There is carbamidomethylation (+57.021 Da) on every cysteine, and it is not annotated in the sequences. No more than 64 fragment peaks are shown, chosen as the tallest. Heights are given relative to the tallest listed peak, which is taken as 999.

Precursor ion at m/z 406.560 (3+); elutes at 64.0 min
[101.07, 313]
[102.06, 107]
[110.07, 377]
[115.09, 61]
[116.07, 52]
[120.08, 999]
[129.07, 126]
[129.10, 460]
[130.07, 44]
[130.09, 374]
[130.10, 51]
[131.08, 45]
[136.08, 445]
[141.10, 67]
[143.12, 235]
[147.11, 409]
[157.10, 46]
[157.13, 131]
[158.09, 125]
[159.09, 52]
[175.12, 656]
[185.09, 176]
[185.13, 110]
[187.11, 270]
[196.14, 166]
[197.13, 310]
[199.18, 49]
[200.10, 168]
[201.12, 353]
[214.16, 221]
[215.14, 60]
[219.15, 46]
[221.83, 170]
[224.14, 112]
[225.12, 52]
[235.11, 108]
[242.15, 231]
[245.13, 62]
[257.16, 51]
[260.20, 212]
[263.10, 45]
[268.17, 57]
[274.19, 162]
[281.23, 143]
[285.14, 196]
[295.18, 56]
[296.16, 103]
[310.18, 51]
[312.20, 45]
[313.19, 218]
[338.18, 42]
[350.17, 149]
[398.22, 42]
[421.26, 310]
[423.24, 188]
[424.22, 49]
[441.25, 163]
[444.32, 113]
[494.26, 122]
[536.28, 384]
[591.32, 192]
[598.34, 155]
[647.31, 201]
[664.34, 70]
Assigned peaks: y1 (175.12), y2 (274.19), y3 (421.26), y4 (536.28), y5 (664.34), b2 (242.15), b3 (313.19), b4 (441.25), y1-NH3 (158.09), y2-NH3 (257.16), y5-NH3 (647.31), b2-H2O (224.14), b2-NH3 (225.12), b3-H2O (295.18), b3-NH3 (296.16), b4-H2O (423.24), b4-NH3 (424.22), a1 (101.07), a2 (214.16), internal IA-CO (157.13), internal IA (185.13), internal AQ (200.10), internal DF-CO (235.11), internal DF (263.10), F immonium (120.08)
Best hit: QIAQLQDFVR, almost certain
Mods: none; Theoretical neutral mass: 1216.6564 Da; Explained intensity: 46%; Backbone bonds with an ion: 8 of 9

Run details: The material is from Homo sapiens. The digestion used trypsin. Fragmentation by HCD.